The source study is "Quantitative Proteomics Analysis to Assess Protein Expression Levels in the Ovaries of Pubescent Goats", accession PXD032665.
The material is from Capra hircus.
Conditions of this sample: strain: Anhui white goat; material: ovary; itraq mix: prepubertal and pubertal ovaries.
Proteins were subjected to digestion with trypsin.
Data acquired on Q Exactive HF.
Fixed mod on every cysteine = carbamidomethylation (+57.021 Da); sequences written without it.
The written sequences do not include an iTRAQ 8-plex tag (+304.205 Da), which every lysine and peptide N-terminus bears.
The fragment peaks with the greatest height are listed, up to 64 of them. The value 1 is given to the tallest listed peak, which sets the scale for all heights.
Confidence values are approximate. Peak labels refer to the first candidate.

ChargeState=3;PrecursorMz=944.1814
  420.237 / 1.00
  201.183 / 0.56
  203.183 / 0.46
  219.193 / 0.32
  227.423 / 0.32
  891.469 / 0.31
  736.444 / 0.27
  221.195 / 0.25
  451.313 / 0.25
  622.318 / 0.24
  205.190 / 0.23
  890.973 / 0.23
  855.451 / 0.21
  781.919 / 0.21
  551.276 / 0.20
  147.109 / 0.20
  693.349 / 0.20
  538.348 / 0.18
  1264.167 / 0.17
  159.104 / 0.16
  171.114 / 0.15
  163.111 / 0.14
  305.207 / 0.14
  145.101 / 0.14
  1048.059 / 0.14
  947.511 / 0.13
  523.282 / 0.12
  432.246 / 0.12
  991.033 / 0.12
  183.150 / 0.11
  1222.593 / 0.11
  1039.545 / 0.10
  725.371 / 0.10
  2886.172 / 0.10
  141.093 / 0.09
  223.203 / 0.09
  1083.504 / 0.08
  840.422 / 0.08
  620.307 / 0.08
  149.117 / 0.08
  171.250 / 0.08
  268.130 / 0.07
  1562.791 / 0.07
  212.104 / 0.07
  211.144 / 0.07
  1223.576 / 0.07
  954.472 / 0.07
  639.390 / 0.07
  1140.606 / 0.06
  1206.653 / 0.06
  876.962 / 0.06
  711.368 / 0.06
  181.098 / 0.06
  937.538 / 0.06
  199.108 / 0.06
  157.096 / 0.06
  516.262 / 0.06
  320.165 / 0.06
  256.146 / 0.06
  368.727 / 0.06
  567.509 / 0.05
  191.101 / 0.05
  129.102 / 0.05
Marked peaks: 451.31 is y1 +K; 538.35 is y2 +S; 639.39 is y3 +T; 736.44 is y4 +P; 368.73 is y4 2+; 937.54 is y6 +SN; 420.24 is b1 +D; 551.28 is b2 +M; 622.32 is b3 +A; 693.35 is b4 +A; 840.42 is b5 +F; 954.47 is b6 +N; 1083.50 is b7 +E; 620.31 is b8 2+ +R; 725.37 is b10 2+ +PI; 781.92 is b11 2+ +I; 855.45 is b12 2+ +F; 890.97 is b13 2+ +A; 947.51 is b14 2+ +L; 991.03 is b15 2+ +S; 1048.06 is b16 2+ +N; 1222.59 is b8-NH3; 1039.55 is b16-NH3 2+; 523.28 is a2; 171.11 is internal-PT-CO; 181.10 is internal-PT-H2O; 183.15 is internal-PI-CO; 199.11 is internal-PT; 211.14 is internal-PI; 212.10 is internal-NP; 891.47 is b13 2+ iso1
Candidate: DMAAFNERPIIFALSNPTSK
Match probability: 0.99
Modified residues: only the fixed ones | Calculated monoisotopic mass: 2829.5309 Da | Matched intensity: 53% | Backbone bonds with an ion: 18 of 19 | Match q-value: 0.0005 | Taxon: Capra hircus | Observed mass: 2829.522 Da